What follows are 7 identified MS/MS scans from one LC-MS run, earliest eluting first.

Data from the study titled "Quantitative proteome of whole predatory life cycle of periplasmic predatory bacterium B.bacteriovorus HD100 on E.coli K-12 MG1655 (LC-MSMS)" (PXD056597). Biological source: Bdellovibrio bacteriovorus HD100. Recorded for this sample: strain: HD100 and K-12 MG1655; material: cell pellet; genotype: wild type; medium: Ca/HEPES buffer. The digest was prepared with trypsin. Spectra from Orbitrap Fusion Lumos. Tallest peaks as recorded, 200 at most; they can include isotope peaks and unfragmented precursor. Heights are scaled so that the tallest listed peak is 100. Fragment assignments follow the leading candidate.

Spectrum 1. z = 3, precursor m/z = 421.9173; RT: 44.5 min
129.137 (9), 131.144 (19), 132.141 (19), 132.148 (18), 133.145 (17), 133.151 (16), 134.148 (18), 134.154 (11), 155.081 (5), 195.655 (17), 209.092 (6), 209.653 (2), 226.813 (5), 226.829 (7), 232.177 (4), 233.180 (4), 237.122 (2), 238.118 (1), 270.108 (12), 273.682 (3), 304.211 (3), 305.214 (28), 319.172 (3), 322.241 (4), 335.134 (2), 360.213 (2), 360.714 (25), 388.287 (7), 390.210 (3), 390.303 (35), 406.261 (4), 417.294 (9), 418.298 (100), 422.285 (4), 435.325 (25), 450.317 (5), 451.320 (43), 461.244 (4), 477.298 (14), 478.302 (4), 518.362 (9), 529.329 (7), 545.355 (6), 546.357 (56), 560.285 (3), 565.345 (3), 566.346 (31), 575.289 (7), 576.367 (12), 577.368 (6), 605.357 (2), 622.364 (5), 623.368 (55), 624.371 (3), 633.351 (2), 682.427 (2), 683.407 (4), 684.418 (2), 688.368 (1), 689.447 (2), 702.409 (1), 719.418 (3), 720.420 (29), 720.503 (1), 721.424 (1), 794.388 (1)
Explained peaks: 319.172 -> y3, 390.210 -> y4, 461.244 -> y5, 575.289 -> y6, 688.368 -> y7, 406.261 -> b1, 477.298 -> b2, 576.367 -> b3, 689.447 -> b4, 305.214 -> intact tag, 129.137 -> reporter, 131.144 -> reporter, 132.141 -> reporter, 132.148 -> reporter, 133.145 -> reporter, 133.151 -> reporter, 134.148 -> reporter, 134.154 -> reporter, 478.302 -> b2 M+1, 577.368 -> b3 M+1
Possible sequences:
1) [TMTpro]-TAVINAASGR, probability 90%
Modifications: a TMTpro tag on the N-terminus
Elemental formula: C47[13C]7H95N15[15N]2O17
Calculated monoisotopic mass: 1262.7267 Da
Precursor error: +2.6 ppm

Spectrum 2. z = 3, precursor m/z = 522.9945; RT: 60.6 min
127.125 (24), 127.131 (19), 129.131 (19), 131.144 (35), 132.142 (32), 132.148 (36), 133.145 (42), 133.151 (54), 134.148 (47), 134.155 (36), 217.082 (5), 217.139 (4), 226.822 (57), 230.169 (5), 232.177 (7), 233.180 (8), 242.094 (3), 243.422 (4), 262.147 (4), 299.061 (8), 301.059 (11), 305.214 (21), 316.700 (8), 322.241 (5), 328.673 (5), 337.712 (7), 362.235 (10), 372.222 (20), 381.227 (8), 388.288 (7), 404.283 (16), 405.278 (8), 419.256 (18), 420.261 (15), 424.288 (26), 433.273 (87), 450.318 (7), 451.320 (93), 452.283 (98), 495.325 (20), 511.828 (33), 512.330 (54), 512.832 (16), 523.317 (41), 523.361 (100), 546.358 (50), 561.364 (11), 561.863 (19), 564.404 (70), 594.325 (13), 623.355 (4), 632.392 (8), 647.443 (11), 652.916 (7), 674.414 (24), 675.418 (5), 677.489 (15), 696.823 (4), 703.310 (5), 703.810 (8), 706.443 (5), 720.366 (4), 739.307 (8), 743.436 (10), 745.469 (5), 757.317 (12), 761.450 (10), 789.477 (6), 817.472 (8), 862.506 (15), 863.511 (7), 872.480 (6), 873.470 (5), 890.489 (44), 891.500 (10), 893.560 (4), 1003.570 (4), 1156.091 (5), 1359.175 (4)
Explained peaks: 451.320 -> y1, 564.404 -> y2, 677.489 -> y3, 893.560 -> y5, 433.273 -> b1, 546.358 -> b2, 674.414 -> b3, 761.450 -> b4, 890.489 -> b5, 1003.570 -> b6, 743.436 -> b4-H2O, 872.480 -> b5-H2O, 873.470 -> b5-NH3, 405.278 -> a1, 217.082 -> internal-SE, 305.214 -> intact tag, 127.125 -> reporter, 127.131 -> reporter, 129.131 -> reporter, 131.144 -> reporter, 132.142 -> reporter, 132.148 -> reporter, 133.145 -> reporter, 133.151 -> reporter, 134.148 -> reporter, 134.155 -> reporter, 675.418 -> b3 M+1, 891.500 -> b5 M+1
Possible sequences:
1) [TMTpro]-QIQSEIIK[TMTpro], probability 99%
Modifications: a TMTpro tag on the N-terminus and a TMTpro tag on K8
Elemental formula: C58[13C]14H125N13[15N]4O20
Calculated monoisotopic mass: 1565.9638 Da
Precursor error: -1.3 ppm

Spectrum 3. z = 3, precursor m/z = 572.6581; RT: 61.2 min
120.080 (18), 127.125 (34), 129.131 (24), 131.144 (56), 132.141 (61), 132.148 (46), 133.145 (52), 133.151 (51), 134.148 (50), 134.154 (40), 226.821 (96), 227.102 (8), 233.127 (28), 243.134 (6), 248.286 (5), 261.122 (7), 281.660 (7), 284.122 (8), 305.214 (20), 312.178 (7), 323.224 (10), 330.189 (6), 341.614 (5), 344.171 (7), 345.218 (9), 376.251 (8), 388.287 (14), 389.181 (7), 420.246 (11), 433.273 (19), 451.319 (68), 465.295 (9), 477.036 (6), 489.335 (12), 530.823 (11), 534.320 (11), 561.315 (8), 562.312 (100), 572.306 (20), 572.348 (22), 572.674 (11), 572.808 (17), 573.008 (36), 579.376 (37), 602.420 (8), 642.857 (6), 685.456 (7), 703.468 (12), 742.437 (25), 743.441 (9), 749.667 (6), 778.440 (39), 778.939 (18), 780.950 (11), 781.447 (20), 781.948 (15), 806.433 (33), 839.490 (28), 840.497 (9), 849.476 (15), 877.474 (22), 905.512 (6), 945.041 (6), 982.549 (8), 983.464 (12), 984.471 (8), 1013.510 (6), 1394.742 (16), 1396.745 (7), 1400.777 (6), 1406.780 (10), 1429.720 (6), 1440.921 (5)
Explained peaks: 451.319 -> y1, 579.376 -> y2, 742.437 -> y3, 839.490 -> y4, 420.246 -> y4++, 433.273 -> b2, 562.312 -> b3, 806.433 -> b5, 877.474 -> b6, 534.320 -> a3, 778.440 -> a5, 849.476 -> a6, 227.102 -> internal-EP, 233.127 -> internal-PY-CO, 261.122 -> internal-PY, 389.181 -> internal-PYQ, 120.080 -> immonium F, 305.214 -> intact tag, 127.125 -> reporter, 129.131 -> reporter, 131.144 -> reporter, 132.141 -> reporter, 132.148 -> reporter, 133.145 -> reporter, 133.151 -> reporter, 134.148 -> reporter, 134.154 -> reporter, 743.441 -> y3 M+1, 840.497 -> y4 M+1
Possible sequences:
1) [TMTpro]-GAEPFAPYQK[TMTpro], probability 99%
Modifications: a TMTpro tag on the N-terminus and a TMTpro tag on K10
Elemental formula: C68[13C]14H124N14[15N]4O21
Calculated monoisotopic mass: 1714.9540 Da
Precursor error: -0.9 ppm

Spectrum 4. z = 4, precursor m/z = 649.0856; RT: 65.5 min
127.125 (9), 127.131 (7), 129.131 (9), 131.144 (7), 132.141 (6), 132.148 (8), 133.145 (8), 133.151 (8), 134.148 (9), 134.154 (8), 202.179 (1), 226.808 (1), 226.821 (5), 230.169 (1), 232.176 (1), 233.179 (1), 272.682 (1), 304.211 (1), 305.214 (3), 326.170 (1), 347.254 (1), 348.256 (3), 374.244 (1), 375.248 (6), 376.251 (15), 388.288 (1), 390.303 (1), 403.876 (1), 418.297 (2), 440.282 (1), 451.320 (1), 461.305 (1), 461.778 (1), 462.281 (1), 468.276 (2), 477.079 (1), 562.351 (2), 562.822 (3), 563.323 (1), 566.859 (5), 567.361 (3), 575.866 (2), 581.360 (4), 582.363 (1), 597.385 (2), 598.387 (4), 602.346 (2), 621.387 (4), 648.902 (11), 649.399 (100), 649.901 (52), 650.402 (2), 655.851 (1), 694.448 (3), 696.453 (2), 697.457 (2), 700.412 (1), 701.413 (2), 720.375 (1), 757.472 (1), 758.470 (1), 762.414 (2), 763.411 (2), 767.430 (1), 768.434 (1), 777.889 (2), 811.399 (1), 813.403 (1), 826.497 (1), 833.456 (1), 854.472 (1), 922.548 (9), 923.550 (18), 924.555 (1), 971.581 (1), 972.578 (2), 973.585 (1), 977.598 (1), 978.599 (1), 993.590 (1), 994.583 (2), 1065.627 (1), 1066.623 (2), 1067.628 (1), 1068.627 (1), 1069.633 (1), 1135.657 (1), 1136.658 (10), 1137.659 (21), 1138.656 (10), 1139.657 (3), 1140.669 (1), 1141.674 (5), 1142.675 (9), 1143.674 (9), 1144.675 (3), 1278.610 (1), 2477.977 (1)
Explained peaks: 562.822 -> y7++, 655.851 -> y9++, 720.375 -> y10++, 777.889 -> y11++, 813.403 -> y12++, 468.276 -> b1, 581.360 -> b2, 694.448 -> b3, 854.472 -> b4, 440.282 -> a1, 305.214 -> intact tag, 127.125 -> reporter, 127.131 -> reporter, 129.131 -> reporter, 131.144 -> reporter, 132.141 -> reporter, 132.148 -> reporter, 133.145 -> reporter, 133.151 -> reporter, 134.148 -> reporter, 134.154 -> reporter, 563.323 -> y7++ M+1, 582.363 -> b2 M+1
Possible sequences:
1) [TMTpro]-YLLC[Carbamidomethyl]NADEGEPGTFK[TMTpro]DR, probability 90%
Modifications: a TMTpro tag on the N-terminus, carbamidomethylation on C4 and a TMTpro tag on K15
Elemental formula: C101[13C]14H179N25[15N]4O36S
Calculated monoisotopic mass: 2592.3139 Da
Precursor error: -0.2 ppm

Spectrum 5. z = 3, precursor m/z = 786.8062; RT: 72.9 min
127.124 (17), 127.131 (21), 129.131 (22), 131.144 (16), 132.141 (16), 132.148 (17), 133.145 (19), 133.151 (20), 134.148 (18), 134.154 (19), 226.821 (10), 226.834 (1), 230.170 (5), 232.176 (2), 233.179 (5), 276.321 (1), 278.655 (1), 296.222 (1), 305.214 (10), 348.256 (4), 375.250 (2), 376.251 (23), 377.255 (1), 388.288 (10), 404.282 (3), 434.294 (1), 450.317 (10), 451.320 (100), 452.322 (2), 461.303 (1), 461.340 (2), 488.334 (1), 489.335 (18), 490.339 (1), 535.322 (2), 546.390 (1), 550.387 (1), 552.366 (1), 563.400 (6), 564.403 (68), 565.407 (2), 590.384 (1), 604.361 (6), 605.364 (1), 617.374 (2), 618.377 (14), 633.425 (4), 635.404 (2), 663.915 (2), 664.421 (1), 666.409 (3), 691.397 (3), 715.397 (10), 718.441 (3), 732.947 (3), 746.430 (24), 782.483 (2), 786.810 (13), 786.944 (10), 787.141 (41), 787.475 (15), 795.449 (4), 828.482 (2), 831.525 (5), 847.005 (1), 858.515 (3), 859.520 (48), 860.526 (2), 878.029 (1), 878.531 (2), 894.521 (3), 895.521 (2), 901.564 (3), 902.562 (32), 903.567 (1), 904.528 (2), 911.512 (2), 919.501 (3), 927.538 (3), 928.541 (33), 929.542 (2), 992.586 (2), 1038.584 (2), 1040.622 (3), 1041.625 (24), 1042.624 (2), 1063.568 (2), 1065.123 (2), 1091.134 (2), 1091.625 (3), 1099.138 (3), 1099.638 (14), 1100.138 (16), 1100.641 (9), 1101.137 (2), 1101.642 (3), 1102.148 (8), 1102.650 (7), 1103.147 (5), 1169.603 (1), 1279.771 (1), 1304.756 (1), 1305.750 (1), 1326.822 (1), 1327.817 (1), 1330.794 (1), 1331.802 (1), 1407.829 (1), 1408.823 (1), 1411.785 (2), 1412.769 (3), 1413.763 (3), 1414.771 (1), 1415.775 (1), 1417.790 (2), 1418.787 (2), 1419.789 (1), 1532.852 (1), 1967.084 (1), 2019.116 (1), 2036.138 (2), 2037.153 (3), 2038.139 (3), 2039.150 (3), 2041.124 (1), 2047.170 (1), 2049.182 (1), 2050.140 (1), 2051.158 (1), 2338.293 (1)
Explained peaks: 451.320 -> y1, 552.366 -> y2, 666.409 -> y3, 795.449 -> y4, 894.521 -> y5, 1326.822 -> y6, 663.915 -> y6++, 878.029 -> y10++, 376.251 -> b1, 489.335 -> b2, 604.361 -> b3, 691.397 -> b4, 919.501 -> b6, 732.947 -> b8++, 782.483 -> b9++, 847.005 -> b10++, 434.294 -> y1-NH3, 348.256 -> a1, 461.340 -> a2, 786.810 -> precursor+++, 305.214 -> intact tag, 127.124 -> reporter, 127.131 -> reporter, 129.131 -> reporter, 131.144 -> reporter, 132.141 -> reporter, 132.148 -> reporter, 133.145 -> reporter, 133.151 -> reporter, 134.148 -> reporter, 134.154 -> reporter, 377.255 -> b1 M+1, 452.322 -> y1 M+1, 490.339 -> b2 M+1, 605.364 -> b3 M+1, 664.421 -> y6++ M+1, 878.531 -> y10++ M+1, 895.521 -> y5 M+1, 1327.817 -> y6 M+1
Possible sequences:
1) [TMTpro]-ALDSVELK[TMTpro]VENTK[TMTpro], probability 99%
Modifications: a TMTpro tag on the N-terminus, a TMTpro tag on K8 and a TMTpro tag on K13
Elemental formula: C86[13C]21H183N19[15N]6O32
Calculated monoisotopic mass: 2357.3988 Da
Precursor error: -0.8 ppm

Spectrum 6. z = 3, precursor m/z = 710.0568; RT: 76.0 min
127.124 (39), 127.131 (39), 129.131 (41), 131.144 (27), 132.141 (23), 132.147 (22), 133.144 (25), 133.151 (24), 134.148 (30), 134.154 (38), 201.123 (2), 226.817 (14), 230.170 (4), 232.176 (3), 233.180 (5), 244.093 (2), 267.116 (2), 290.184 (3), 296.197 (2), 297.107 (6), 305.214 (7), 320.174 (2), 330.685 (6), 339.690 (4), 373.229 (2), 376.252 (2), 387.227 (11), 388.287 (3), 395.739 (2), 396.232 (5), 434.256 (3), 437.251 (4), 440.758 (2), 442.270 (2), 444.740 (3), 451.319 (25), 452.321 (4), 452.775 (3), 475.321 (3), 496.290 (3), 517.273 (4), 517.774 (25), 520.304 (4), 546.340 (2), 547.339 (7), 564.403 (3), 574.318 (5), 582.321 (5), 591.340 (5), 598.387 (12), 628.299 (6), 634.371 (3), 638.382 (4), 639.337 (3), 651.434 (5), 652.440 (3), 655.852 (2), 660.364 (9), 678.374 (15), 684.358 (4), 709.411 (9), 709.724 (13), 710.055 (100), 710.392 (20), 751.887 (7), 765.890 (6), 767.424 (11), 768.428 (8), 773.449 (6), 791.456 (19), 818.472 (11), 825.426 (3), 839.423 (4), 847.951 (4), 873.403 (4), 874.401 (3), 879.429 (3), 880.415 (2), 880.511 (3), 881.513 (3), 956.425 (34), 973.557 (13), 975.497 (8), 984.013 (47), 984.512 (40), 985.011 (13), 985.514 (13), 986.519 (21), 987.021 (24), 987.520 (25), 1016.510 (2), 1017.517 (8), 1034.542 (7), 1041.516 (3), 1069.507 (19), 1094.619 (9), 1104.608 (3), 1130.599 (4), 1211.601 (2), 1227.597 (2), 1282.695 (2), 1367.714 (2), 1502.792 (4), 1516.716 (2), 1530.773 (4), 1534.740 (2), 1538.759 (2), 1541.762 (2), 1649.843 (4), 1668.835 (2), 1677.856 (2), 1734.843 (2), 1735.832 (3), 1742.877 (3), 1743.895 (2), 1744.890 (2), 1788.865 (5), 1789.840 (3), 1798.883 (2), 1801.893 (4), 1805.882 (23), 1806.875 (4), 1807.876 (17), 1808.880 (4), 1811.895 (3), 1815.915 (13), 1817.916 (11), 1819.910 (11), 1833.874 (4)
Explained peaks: 451.319 -> y1, 598.387 -> y2, 818.472 -> y4, 1094.619 -> y6, 847.951 -> y11++, 434.256 -> b1, 634.371 -> b3, 395.739 -> b4++, 1034.542 -> b6, 517.774 -> b6++, 574.318 -> b7++, 655.852 -> b8++, 1367.714 -> b9, 684.358 -> b9++, 1530.773 -> b10, 765.890 -> b10++, 1677.856 -> b11, 839.423 -> b11++, 773.449 -> b4-NH3, 387.227 -> b4-NH3++, 1017.517 -> b6-NH3, 1130.599 -> b7-NH3, 1649.843 -> a11, 710.055 -> precursor+++, 305.214 -> intact tag, 127.124 -> reporter, 127.131 -> reporter, 129.131 -> reporter, 131.144 -> reporter, 132.141 -> reporter, 132.147 -> reporter, 133.144 -> reporter, 133.151 -> reporter, 134.148 -> reporter, 134.154 -> reporter, 452.321 -> y1 M+1, 710.392 -> precursor+++ M+1
Possible sequences:
1) [TMTpro]-ESLREDLYGYFK[TMTpro], probability 98%
Modifications: a TMTpro tag on the N-terminus and a TMTpro tag on K12
Elemental formula: C86[13C]14H152N18[15N]4O28
Calculated monoisotopic mass: 2127.1498 Da
Precursor error: -0.6 ppm

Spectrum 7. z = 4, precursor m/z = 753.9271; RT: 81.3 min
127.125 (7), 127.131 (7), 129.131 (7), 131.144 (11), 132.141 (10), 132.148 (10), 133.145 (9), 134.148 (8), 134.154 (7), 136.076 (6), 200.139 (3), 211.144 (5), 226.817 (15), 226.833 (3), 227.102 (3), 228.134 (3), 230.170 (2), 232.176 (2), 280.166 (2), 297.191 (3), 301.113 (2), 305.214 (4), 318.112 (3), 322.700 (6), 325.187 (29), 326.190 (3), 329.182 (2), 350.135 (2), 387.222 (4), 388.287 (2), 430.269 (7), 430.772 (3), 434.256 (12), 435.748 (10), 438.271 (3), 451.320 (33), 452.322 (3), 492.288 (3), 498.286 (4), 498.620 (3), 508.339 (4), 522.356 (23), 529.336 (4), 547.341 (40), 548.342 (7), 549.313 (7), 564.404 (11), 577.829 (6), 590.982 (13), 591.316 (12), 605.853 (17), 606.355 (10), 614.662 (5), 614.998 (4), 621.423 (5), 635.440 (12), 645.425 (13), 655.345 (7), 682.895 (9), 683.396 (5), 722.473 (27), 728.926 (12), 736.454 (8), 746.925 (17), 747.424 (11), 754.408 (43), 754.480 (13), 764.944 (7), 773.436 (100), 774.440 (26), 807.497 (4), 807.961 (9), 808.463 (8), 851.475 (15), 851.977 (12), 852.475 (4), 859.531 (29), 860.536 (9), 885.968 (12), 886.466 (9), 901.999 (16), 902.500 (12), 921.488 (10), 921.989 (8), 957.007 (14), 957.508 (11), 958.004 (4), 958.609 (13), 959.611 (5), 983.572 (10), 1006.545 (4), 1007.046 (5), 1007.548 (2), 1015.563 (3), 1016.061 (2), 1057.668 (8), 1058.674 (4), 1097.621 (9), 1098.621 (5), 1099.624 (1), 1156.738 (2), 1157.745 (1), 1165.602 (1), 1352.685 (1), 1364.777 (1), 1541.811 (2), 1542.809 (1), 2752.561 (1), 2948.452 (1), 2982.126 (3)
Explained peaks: 451.320 -> y1, 564.404 -> y2, 635.440 -> y3, 722.473 -> y4, 859.531 -> y5, 430.269 -> y5++, 1057.668 -> y7, 529.336 -> y7++, 1156.738 -> y8, 728.926 -> y11++, 807.961 -> y13++, 851.475 -> y14++, 901.999 -> y15++, 1015.563 -> y17++, 434.256 -> b1, 547.341 -> b2, 773.436 -> b4, 983.572 -> b6, 1097.621 -> b7, 200.139 -> internal-LN-CO, 211.144 -> internal-LP, 227.102 -> internal-PE, 228.134 -> internal-LN, 301.113 -> internal-GNE, 325.187 -> internal-PLN, 329.182 -> internal-NLT, 438.271 -> internal-PLNL, 305.214 -> intact tag, 127.125 -> reporter, 127.131 -> reporter, 129.131 -> reporter, 131.144 -> reporter, 132.141 -> reporter, 132.148 -> reporter, 133.145 -> reporter, 134.148 -> reporter, 134.154 -> reporter, 326.190 -> internal-PLN M+1, 430.772 -> y5++ M+1, 452.322 -> y1 M+1, 548.342 -> b2 M+1, 774.440 -> b4 M+1, 808.463 -> y13++ M+1, 851.977 -> y14++ M+1, 852.475 -> y14++ M+2, 860.536 -> y5 M+1, 902.500 -> y15++ M+1, 1016.061 -> y17++ M+1, 1058.674 -> y7 M+1, 1098.621 -> b7 M+1, 1099.624 -> b7 M+2, 1157.745 -> y8 M+1
Possible sequences:
1) [TMTpro]-ELPEPLNLTSSAGNEVVVHSALK[TMTpro], probability 99%
Modifications: a TMTpro tag on the N-terminus and a TMTpro tag on K23
Elemental formula: C121[13C]14H224N30[15N]4O42
Calculated monoisotopic mass: 3011.6788 Da
Precursor error: +0.1 ppm